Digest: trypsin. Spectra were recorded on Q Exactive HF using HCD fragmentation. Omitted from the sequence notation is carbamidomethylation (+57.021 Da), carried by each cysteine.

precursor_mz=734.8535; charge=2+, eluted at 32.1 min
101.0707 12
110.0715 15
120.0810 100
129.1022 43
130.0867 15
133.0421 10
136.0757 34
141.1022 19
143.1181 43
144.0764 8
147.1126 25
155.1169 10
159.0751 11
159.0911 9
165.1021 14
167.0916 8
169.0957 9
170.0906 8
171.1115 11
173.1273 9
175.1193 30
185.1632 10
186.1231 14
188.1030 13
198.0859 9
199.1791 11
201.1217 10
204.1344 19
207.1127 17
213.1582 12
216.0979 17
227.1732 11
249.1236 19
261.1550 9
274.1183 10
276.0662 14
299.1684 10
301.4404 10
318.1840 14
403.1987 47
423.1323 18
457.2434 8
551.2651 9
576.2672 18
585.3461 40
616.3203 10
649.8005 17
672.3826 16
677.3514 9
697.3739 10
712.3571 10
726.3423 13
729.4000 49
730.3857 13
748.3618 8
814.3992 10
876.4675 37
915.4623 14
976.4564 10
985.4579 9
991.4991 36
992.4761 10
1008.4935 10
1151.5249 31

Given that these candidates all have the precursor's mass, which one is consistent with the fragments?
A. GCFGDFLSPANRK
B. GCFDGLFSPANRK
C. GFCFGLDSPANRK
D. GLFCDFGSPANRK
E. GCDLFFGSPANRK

Select D (GLFCDFGSPANRK). For the b and y ions, the match counts are 3 for A, 3 for B, 3 for C, 11 for D and 5 for E.

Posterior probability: 0.99
Annotation: {"y1": 147.1126, "y5": 585.3461, "y6": 672.3826, "y7": 729.4000, "y8": 876.4675, "y9": 991.4991, "y10": 1151.5249, "y10++": 576.2672, "y11++": 649.8005, "b2": 171.1115, "b3": 318.1840, "y1-H2O": 129.1022, "y1-NH3": 130.0867, "a2": 143.1181, "prec-NH3++": 726.3423, "int(PA-CO)": 141.1022, "int(PA)": 169.0957, "int(CD)": 276.0662, "int(FCD)": 423.1323, "immonium F": 120.0810, "immonium C(cam)": 133.0421}